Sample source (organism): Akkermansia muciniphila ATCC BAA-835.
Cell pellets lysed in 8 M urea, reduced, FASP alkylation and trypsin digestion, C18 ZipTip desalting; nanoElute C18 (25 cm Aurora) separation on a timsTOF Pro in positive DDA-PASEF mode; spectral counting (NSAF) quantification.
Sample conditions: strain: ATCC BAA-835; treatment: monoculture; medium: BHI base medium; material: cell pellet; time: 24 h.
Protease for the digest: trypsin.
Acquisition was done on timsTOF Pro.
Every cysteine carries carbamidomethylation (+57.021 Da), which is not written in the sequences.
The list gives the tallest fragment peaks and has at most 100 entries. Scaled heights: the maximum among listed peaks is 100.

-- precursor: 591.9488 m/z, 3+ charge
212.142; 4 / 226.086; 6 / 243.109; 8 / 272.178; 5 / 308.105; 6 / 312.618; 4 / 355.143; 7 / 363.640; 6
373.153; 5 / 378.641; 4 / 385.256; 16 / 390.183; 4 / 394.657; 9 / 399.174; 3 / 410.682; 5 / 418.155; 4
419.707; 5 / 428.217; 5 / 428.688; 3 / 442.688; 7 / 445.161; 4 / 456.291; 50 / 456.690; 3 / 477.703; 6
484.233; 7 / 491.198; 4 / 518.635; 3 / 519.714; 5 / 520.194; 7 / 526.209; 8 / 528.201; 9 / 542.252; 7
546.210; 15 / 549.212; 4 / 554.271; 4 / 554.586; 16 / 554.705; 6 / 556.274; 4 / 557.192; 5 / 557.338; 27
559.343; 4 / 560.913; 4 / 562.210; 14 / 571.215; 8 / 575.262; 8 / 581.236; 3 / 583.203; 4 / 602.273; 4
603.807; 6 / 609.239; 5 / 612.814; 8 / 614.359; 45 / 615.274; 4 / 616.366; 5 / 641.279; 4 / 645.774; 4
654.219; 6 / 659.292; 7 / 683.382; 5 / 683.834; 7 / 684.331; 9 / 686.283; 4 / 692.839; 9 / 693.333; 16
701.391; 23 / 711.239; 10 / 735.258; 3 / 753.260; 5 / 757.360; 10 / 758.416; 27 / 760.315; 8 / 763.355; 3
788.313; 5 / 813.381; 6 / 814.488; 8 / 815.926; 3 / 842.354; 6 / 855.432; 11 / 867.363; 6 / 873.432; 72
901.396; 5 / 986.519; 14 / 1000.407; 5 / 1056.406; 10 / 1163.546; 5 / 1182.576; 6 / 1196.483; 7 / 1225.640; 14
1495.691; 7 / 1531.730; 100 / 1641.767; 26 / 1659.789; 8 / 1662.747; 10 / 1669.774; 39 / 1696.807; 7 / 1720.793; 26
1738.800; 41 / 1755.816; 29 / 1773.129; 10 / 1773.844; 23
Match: NQFCHTLN[Deamidated]GSGTALPR
Estimated probability: 0.99
Other contenders: none
Modifications: deamidation on N8
Precursor mass error: -1.0 ppm
Intensity explained: 52%
Bond coverage: 12 of 15
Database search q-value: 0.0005
Measured neutral mass: 1772.825 Da
Interpreted peaks: 226.086 (b2-NH3), 243.109 (b2), 308.105 (int FC), 373.153 (b3-NH3), 385.256 (y3), 390.183 (b3), 394.657 (b6 2+), 428.217 (y9-H2O 2+), 442.688 (b7-NH3 2+), 445.161 (int FCH), 456.291 (y4), 546.210 (int FCHT), 557.338 (y5), 603.807 (y12-H2O 2+), 612.814 (y12 2+), 614.359 (y6), 683.382 (y7-H2O), 683.834 (y13-H2O 2+), 684.331 (y13-NH3 2+), 686.283 (b13-H2O 2+), 692.839 (y13 2+), 701.391 (y7), 757.360 (y14-H2O 2+), 758.416 (y8), 760.315 (a6), 788.313 (b6), 855.432 (y9-H2O), 873.432 (y9), 901.396 (b7), 986.519 (y10), 1056.406 (b9-NH3), 1531.730 (y14), 1641.767 (y15-H2O), 1659.789 (y15)